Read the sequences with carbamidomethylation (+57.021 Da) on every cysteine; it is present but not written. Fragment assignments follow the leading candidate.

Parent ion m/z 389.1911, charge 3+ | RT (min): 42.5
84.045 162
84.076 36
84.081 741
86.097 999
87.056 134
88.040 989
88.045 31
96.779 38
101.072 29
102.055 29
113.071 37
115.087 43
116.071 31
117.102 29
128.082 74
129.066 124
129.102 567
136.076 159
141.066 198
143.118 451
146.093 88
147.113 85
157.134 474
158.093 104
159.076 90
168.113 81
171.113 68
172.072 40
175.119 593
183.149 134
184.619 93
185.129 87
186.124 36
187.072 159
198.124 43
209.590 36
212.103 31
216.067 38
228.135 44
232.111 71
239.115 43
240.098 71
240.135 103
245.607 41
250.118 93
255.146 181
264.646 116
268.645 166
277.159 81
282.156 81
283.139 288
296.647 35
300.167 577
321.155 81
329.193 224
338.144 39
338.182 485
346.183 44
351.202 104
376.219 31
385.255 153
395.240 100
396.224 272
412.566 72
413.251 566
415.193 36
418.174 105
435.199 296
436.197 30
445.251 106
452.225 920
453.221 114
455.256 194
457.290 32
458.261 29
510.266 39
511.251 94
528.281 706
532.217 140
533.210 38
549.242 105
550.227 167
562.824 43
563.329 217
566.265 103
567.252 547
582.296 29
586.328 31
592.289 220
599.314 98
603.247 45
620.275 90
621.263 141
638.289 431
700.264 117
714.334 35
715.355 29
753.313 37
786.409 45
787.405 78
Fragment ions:
84.081	immonium K-NH3
86.097	immonium L/I
87.056	immonium N
88.040	immonium D
136.076	immonium Y
158.093	y1-NH3
159.076	int(DA-CO)
168.113	b2-H2O
172.072	int(GN)
175.119	y1
186.124	b2
187.072	int(DA)
198.124	b4-H2O^2
228.135	int(NL)
264.646	b5^2
282.156	b3-H2O
283.139	b3-NH3
300.167	b3
321.155	y2-NH3
338.182	y2
385.255	a4
395.240	b4-H2O
396.224	b4-NH3
413.251	b4
435.199	y3-NH3
452.225	y3
510.266	b5-H2O
511.251	b5-NH3
528.281	b5
549.242	y4-H2O
550.227	y4-NH3
567.252	y4
599.314	b6
621.263	y5-NH3
638.289	y5
714.334	b7
753.313	y6
Call: KGNLDAN(deam)NYR (prob. 98%)
Calculated monoisotopic mass: 1164.5524 Da
Bonds covered: 8 of 9
Organism: Escherichia coli
Observed mass: 1164.551 Da
Order taken from the database: K1-G2

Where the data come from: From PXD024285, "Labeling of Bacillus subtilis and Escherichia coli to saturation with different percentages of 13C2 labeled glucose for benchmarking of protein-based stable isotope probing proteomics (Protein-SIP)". Species in the dataset: Escherichia coli and Bacillus subtilis subsp. subtilis 6051-HGW. Recorded for this sample: strain: K12; material: cells; medium: M9 minimal medium with glucose; treatment: glucose-2-13C labeling; dose: 0% 13C2 glucose (natural abundance). For digestion, trypsin was used. Fragmentation was carried out by HCD, with Q Exactive Plus as the instrument.